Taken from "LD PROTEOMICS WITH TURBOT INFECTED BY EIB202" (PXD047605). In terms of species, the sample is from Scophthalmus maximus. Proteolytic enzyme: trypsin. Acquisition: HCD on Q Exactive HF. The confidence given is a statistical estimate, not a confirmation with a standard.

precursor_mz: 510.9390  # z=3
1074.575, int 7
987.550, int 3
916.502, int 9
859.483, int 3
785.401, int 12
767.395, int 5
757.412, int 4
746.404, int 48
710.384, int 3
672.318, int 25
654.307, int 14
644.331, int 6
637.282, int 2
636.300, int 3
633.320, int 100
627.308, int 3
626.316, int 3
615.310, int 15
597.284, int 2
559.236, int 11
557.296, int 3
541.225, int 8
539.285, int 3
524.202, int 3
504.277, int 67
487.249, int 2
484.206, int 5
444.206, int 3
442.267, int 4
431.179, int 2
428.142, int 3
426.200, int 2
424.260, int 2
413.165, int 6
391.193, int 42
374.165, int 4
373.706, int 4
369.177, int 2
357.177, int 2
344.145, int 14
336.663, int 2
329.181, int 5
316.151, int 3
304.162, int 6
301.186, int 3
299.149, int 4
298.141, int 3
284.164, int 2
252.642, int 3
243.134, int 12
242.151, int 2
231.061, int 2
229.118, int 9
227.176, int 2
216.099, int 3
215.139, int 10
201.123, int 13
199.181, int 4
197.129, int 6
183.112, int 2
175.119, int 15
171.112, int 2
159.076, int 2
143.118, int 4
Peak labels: y1 +R 175.119, y2 +E 304.162, y3 +S 391.193, y4 +L 504.277, y4(2+) 252.642, y5 +E 633.320, y6 +L 746.404, y6(2+) 373.706, y7 +L 859.483, y8 +G 916.502, y9 +A 987.550, y10 +S 1074.575, b2 +ID 229.118, b3 +D 344.145, b7 672.318, b8 +L 785.401, y3-17 374.165, y4-17 487.249, b6-18 597.284, b7-18 654.307, b8-18 767.395, a2 201.123, a3 316.151, a8 757.412, internal GL-28 143.118, internal SA 159.076, internal GL 171.112, internal LL-28 199.181, internal LE-28 215.139, internal SAG 216.099, internal LL 227.176, internal DD 231.061, internal AGL 242.151, internal LE 243.134, internal LSAG 329.181, internal DDLS 431.179
Call: IDDLSAGLLELSER (prob. 0.99)
PTMs: none
Chemical formula: C65H111N17O25
Share of listed intensity explained: 80%
Backbone bonds with an ion: 12 of 13
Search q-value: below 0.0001
Measured neutral mass: 1529.795 Da